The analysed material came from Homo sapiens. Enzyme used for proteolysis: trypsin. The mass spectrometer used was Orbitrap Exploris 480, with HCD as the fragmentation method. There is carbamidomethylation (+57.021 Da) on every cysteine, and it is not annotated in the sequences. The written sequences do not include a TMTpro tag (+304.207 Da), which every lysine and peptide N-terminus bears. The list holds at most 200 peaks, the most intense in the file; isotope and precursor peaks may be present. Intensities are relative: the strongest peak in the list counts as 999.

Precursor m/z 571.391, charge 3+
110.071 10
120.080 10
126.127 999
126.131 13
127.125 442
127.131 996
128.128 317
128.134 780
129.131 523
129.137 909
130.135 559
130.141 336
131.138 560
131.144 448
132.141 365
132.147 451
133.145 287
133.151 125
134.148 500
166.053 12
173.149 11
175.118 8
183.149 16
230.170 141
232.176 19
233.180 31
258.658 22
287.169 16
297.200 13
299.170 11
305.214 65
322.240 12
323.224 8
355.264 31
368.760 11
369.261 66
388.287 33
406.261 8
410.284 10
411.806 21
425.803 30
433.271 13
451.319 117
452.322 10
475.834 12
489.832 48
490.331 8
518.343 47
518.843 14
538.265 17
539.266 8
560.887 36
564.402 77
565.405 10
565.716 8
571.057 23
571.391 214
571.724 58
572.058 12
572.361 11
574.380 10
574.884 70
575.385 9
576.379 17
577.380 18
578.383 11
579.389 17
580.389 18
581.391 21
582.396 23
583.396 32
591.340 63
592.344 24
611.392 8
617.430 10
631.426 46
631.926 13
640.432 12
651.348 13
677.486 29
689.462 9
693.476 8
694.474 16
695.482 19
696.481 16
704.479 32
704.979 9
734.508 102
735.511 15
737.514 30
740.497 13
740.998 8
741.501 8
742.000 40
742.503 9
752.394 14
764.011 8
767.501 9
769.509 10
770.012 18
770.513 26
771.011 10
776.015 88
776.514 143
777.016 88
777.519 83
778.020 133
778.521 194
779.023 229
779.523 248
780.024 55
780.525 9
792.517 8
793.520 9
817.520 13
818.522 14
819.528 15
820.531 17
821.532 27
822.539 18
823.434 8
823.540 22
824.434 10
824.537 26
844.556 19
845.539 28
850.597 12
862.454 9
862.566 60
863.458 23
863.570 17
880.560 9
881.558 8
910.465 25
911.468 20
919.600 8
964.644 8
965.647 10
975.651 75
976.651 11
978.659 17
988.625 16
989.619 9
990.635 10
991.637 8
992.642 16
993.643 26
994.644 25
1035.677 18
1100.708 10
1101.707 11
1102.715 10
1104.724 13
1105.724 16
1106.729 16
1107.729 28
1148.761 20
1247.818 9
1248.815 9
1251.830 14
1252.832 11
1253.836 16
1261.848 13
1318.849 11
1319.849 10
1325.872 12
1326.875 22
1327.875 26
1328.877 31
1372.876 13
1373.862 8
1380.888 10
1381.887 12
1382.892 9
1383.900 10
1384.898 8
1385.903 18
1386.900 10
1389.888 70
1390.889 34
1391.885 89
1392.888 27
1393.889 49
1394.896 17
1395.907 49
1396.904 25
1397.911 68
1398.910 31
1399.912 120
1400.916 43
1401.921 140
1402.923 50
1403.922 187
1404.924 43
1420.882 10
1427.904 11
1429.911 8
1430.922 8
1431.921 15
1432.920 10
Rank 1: KIQGLLK - low; alternatively KLQGLLK - low
Mass alone cannot separate the I and L versions.
Neutral mass: 1711.151 Da
Fragment matches, taking the likeliest candidate:
mz,ion
126.127,tag reporter
126.131,tag reporter
127.125,tag reporter
127.131,tag reporter
128.128,tag reporter
128.134,tag reporter
129.131,tag reporter
129.137,tag reporter
130.135,tag reporter
130.141,tag reporter
131.138,tag reporter
131.144,tag reporter
132.141,tag reporter
132.147,tag reporter
133.145,tag reporter
133.151,tag reporter
134.148,tag reporter
299.170,int IQG
305.214,cleaved tag
369.261,b_1^2
425.803,b_2^2
451.319,y_1
452.322,y_1 isotope
489.832,b_3^2
490.331,b_3^2 isotope
518.343,b_4^2
518.843,b_4^2 isotope
564.402,y_2
565.405,y_2 isotope
565.716,prec-NH3^3
571.391,prec^3
571.724,prec^3 isotope
572.058,prec^3 2nd isotope
574.884,b_5^2
575.385,b_5^2 isotope
631.426,b_6^2
631.926,b_6^2 isotope
677.486,y_3
734.508,y_4
735.511,y_4 isotope
737.514,b_1
845.539,y_5-NH3
850.597,b_2
862.566,y_5
863.570,y_5 isotope
975.651,y_6
976.651,y_6 isotope
978.659,b_3
1035.677,b_4
1148.761,b_5
1261.848,b_6